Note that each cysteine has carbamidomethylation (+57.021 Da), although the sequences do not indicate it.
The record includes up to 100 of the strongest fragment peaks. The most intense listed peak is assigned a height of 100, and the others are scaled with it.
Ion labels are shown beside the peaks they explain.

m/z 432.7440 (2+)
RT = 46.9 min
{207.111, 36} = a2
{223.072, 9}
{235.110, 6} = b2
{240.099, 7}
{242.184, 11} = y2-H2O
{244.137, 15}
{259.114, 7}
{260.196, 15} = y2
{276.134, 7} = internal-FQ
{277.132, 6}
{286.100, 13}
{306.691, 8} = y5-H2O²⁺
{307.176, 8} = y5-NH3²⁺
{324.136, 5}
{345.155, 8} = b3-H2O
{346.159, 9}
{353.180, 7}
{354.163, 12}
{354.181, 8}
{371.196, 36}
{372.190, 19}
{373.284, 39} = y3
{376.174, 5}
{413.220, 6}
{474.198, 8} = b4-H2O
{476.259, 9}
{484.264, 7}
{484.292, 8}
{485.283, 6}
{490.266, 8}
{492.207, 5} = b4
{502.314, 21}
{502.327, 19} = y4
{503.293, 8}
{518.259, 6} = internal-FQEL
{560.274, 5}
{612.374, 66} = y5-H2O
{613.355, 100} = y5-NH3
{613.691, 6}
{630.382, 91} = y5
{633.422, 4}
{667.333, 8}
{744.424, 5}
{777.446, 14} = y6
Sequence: SFQELIK
Reliability: very high, 98%
Elemental formula: C40H65N9O12; Monoisotopic mass: 863.4753 Da; Intensity explained: 63%; Stretches of unproven order: I6-K7

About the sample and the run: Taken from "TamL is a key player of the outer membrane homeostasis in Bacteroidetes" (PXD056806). The sample originates from Flavobacterium johnsoniae. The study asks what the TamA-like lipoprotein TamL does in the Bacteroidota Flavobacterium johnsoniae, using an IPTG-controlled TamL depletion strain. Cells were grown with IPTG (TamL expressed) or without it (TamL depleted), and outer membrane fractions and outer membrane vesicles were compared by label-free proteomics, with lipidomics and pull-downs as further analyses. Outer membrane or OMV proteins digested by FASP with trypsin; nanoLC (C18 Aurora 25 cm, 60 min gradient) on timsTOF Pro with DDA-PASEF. The sample: medium: CYE medium. The protease here was trypsin. MS/MS acquired on timsTOF Pro.